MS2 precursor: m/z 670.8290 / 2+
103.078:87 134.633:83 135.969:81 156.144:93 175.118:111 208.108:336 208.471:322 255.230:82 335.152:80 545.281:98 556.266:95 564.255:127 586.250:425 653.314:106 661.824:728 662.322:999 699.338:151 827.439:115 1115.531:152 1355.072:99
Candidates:
- QPSSNKLHNC[Carbamidomethyl]R | high, 99%
Mods: carbamidomethylation on C10 | Molecular formula: C53H89N21O18S | Calculated mass: 1339.6415 Da | Intensity explained: 71% | Bond coverage: 6 of 10 | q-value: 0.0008 | Source protein: Mitochondrial amidoxime reducing component 2 (MTARC2, Q969Z3) | Protein positions: 139-149 | Protein's organism: Homo sapiens | Neutral mass: 1339.643 Da | Residues the ladder does not order: Q1-P2, S3-N5, H8-N9
Assigned peaks: y1 175.12; b2-H2O 208.11; y2 335.15; y4 586.25; precursor-H2O^2+ 661.82; precursor-NH3^2+ 662.32; y5 699.34; y6 827.44; y9 1115.53

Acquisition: This one is from Homo sapiens. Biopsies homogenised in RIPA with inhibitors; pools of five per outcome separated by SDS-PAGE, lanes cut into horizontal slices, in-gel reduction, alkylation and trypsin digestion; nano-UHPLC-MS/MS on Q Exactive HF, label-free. Recorded for this sample: run type: fraction series; material: kidney cortex biopsy, pooled; fraction: gel slice 16. The proteins underwent trypsin digestion. Instrument for these spectra: Q Exactive HF.